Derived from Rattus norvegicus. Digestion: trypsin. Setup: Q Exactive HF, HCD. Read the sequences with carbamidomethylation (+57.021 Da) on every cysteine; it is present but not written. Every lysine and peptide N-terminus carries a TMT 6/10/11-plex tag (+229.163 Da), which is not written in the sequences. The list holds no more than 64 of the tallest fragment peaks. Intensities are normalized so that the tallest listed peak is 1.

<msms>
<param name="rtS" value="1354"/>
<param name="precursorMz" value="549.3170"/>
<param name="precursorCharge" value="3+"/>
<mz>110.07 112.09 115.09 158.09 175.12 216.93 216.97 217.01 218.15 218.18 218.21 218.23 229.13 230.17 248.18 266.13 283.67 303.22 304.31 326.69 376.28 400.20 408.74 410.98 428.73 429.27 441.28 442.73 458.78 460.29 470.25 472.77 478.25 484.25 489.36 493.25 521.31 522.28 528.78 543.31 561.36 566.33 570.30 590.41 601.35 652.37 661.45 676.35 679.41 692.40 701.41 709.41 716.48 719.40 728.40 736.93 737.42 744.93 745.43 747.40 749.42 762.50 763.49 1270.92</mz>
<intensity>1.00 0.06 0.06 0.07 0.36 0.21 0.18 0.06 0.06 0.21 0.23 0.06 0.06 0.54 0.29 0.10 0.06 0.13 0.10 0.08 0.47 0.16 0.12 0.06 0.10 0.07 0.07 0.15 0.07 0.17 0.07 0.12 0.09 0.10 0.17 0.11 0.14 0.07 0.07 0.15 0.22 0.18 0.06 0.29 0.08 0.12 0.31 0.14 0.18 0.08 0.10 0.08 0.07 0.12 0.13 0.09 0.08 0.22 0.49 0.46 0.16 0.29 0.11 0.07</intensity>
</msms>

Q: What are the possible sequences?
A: EYPGAHTATIK, probability 99%

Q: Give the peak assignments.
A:
  110.07 imm(H)
  230.17 intact tag
  376.28 y1
  747.40 b5
  661.45 y4
  590.41 y3
  762.50 y5
  489.36 y2
  543.31 prec-H2O+++
  442.73 b6++
  676.35 b4
  719.40 a5
  493.25 b7++
  266.13 GAH internal
  484.25 b7-H2O++
  441.28 y6-H2O++
  522.28 b2
  528.78 b8++
  570.30 b9-H2O++